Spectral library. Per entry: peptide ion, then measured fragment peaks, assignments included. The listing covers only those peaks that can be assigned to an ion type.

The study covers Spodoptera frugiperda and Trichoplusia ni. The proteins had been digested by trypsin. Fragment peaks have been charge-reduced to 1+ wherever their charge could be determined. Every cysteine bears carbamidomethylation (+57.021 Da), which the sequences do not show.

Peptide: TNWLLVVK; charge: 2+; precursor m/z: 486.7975
1. 129.102 = 237 y1-H2O
2. 130.086 = 145 y1-NH3
3. 147.113 = 592 y1
4. 159.092 = 294 Imm-W
5. 188.103 = 161 a2
6. 216.098 = 789 b2
7. 246.182 = 515 y2
8. 345.250 = 292 y3
9. 413.257 = 285 internal WLL
10. 458.338 = 638 y4
11. 512.327 = 188 internal WLLV
12. 571.423 = 592 y5
13. 757.503 = 999 y6
14. 854.522 = 229 y7-NH3
Confidence in the match: 99%

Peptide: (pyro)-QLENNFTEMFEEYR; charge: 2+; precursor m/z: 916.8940
1. 175.119 = 448 y1
2. 197.128 = 180 a2
3. 338.182 = 440 y2
4. 467.224 = 226 y3
5. 565.229 = 140 b5-NH3
6. 712.286 = 110 b6-NH3
7. 743.335 = 181 y5
8. 874.379 = 761 y6
9. 1003.419 = 616 y7
10. 1104.465 = 999 y8
11. 1251.531 = 158 y9
Confidence in the match: 99%

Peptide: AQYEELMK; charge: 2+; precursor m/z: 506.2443
1. 129.103 = 38 y1-H2O
2. 130.086 = 37 y1-NH3
3. 136.076 = 51 Imm-Y
4. 147.113 = 96 y1
5. 172.108 = 27 a2
6. 183.077 = 261 b2-NH3
7. 200.103 = 262 b2
8. 259.092 = 33 internal EE
9. 260.142 = 12 y2-H2O
10. 265.118 = 14 internal YE-CO
11. 275.103 = 12 internal YE-H2O
12. 278.154 = 164 y2
13. 293.113 = 84 internal YE
14. 372.176 = 50 internal EEL
15. 391.238 = 100 y3
16. 404.146 = 32 internal YEE-H2O
17. 422.156 = 206 internal YEE
18. 502.270 = 25 y4-H2O
19. 520.280 = 149 y4
20. 535.241 = 117 internal YEEL
21. 631.312 = 44 y5-H2O
22. 649.322 = 177 y5
23. 812.387 = 999 y6
24. 922.438 = 181 y7-H2O
25. 923.419 = 305 y7-NH3
Confidence in the match: 99%

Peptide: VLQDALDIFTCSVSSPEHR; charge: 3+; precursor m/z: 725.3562
1. 120.081 = 145 Imm-F
2. 175.119 = 178 y1
3. 185.165 = 697 a2
4. 187.108 = 73 internal SV
5. 213.160 = 199 b2
6. 229.120 = 55 internal LD
7. 242.150 = 55 internal LQ
8. 244.093 = 92 internal QD
9. 269.642 = 50 y4++
10. 300.156 = 171 internal DAL
11. 312.179 = 256 y2
12. 315.129 = 149 internal QDA
13. 415.184 = 159 internal DALD
14. 538.273 = 392 y4
15. 625.312 = 284 y5
16. 712.340 = 999 y6
17. 755.391 = 51 b7
18. 767.859 = 59 y13++
19. 811.403 = 282 y7
20. 898.440 = 575 y8
21. 1058.471 = 726 y9
22. 1159.520 = 496 y10
23. 1306.596 = 550 y11
24. 1419.680 = 232 y12
25. 1534.699 = 153 y13
Confidence in the match: 99%